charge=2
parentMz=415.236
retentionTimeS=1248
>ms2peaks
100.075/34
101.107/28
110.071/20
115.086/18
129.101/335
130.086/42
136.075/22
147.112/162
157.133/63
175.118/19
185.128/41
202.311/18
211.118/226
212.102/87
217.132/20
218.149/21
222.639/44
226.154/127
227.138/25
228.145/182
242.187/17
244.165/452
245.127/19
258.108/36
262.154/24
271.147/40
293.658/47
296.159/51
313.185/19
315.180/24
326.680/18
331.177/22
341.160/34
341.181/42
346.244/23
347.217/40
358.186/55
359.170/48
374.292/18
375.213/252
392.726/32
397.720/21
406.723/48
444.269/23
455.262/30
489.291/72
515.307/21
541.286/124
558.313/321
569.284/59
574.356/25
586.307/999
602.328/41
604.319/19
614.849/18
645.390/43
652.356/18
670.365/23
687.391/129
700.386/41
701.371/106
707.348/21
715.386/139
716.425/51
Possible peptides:
1. ARFPNPK (confidence 95%)
Modifications: none | Calculated mass: 828.4606 Da | Share of listed intensity explained: 70% | Source protein: Efflux transporter, RND family, MFP subunit (Fjoh_4132, A5FCD4) | Position in protein: 275-281 | Protein's organism: Flavobacterium johnsoniae | Observed mass: 828.457 Da | Residues the ladder does not order: A1-R2, P4-N5
Peak annotations: y1 147.11 | y2 244.17 | y4 455.26 | y5 602.33 | b2 228.15 | b3 375.21 | b5 586.31 | b5^2 293.66 | y1-18 129.10 | y1-17 130.09 | y2-18 226.15 | y2-17 227.14 | y3-17 341.18 | b2-17 211.12 | b3-17 358.19 | b5-17 569.28 | a3 347.22 | a5 558.31 | parent-17^2 406.72 | int PN 212.10 | int FP-28 217.13 | int FP 245.13 | int FPN 359.17 | imm. K 101.11
Likely interfering peptide: IAADIKAK, 2+, precursor 415.26. Ions: b2 185.13 | y2 218.15 | y3 346.24 | y5 574.36 | y6 645.39 | y7 716.43

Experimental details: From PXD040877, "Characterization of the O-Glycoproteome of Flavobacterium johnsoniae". Species sampled: Flavobacterium johnsoniae UW101. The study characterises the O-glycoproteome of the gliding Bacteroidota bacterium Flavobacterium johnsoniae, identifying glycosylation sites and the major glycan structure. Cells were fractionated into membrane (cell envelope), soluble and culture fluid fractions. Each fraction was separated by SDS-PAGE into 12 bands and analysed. The sample: strain: UW101; extract: SDS-PAGE gel bands, trypsin digest. Peptides were generated by digestion with trypsin. Data acquired on Orbitrap Fusion Lumos.